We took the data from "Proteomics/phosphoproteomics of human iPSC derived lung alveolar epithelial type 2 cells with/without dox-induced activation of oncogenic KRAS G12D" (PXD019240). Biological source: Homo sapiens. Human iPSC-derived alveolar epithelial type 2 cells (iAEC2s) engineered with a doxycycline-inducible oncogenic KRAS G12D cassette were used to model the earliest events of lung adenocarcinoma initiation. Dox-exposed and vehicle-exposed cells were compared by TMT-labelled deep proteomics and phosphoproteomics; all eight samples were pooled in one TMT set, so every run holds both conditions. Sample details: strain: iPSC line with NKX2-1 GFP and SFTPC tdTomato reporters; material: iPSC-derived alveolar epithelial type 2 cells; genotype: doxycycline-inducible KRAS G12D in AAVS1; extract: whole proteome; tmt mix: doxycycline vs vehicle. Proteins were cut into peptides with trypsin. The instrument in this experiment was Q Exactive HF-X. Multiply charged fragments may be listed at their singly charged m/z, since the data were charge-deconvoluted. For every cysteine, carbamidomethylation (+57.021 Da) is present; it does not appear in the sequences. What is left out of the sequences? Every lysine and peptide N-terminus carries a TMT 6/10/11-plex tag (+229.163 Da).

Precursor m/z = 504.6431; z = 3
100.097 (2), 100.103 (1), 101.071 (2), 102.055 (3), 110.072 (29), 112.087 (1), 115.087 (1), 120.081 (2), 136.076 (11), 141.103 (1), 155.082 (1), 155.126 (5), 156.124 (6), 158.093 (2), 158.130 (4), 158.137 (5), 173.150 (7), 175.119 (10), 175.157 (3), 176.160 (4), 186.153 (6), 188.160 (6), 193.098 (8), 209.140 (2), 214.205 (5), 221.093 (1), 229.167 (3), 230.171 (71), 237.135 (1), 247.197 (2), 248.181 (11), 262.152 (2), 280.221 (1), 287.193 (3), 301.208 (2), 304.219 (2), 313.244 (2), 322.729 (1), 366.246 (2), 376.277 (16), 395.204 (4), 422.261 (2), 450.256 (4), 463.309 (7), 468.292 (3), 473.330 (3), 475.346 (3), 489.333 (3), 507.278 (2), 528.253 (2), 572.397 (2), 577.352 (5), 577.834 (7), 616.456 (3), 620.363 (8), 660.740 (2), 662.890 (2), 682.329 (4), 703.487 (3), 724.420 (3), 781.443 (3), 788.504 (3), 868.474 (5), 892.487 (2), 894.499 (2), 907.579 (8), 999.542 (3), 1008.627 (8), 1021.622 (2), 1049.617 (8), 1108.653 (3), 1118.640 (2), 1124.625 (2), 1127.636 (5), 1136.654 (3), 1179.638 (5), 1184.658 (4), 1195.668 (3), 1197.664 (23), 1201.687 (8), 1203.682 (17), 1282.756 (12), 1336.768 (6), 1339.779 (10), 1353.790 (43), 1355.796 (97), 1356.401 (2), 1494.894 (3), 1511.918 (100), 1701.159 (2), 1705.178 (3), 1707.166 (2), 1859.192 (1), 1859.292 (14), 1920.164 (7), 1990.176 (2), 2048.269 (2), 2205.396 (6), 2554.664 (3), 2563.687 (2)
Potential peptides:
#1 GKSGFNSK, 90%
Monoisotopic mass: 1510.9076 Da | Explained intensity: 33% | Measured neutral mass: 1510.907 Da | Order not fixed by the main ion series: none
Labelled peaks: 120.081 immonium F, 230.171 intact tag, 287.193 b1, 322.729 b2++, 366.246 b3++, 376.277 y1, 463.309 y2, 468.292 b5++, 577.352 y3, 616.456 a2, 703.487 a3, 724.420 y4, 781.443 y5, 788.504 b4, 868.474 y6, 1021.622 a6, 1049.617 b6, 1108.653 a7, 1118.640 b7-H2O, 1136.654 b7, 1511.918 p